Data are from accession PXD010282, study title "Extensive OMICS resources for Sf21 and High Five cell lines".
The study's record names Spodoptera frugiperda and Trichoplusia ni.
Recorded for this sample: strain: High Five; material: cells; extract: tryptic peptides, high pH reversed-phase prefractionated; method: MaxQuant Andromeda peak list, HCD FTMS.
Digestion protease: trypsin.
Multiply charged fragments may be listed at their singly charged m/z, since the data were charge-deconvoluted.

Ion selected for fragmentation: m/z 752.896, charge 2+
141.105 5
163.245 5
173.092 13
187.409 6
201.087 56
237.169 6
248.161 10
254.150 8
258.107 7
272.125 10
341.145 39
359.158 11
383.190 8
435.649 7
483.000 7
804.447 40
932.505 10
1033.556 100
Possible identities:
1. AEASITQSEQVITK (99%)
Modifications: none
Elemental formula: C63H109N17O25
Intensity explained: 85%
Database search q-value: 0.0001
Observed mass: 1503.777 Da
Order taken from the database: A1-E2, S8-I12, T13-K14
Annotated peaks:
ion	m/z
a2+	173.092
b2+	201.087
y2+	248.161
int. EQ	258.107
b3+	272.125
b4-H2O+	341.145
b4+	359.158
y7+	804.447
y8+	932.505
y9+	1033.556